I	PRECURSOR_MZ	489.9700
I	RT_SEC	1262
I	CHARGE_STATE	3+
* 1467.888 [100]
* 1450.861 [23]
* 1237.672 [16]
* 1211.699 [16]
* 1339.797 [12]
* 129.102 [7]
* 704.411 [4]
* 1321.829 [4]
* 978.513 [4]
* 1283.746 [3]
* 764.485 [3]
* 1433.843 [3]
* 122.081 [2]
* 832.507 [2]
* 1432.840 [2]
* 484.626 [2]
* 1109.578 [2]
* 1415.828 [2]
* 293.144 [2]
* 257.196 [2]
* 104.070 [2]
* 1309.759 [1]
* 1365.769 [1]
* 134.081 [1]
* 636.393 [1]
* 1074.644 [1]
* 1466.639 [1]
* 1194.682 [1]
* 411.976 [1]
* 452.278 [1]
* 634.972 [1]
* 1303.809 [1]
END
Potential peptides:
* KKHNKKGLKKMQ (secure)
Mods: none
Precursor error: +1.0 ppm
Explained intensity: 69%
Cleavages seen: 6 of 11
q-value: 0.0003
From protein: Large ribosomal subunit protein eL29 (RPL29, Q58DW3)
Position in protein: 47-58
Taxon: Bos taurus
What each peak is:
precursor: 1467.888
y(10): 1211.699
y(11): 1339.797
b(2)^2: 129.102
y(6): 704.411
b(11): 1321.829
b(6): 764.485
y(7): 832.507
b(2): 257.196
b(5): 636.393
y(9): 1074.644
y(10)-17: 1194.682
b(11)-18: 1303.809

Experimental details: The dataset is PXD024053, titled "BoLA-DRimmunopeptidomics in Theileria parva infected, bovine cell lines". The biological source of the sample is Bos taurus. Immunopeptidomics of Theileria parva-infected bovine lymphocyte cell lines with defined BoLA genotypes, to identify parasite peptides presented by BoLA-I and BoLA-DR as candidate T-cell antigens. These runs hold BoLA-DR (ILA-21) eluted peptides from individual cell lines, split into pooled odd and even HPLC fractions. Proteolytic digestion was not part of the sample preparation.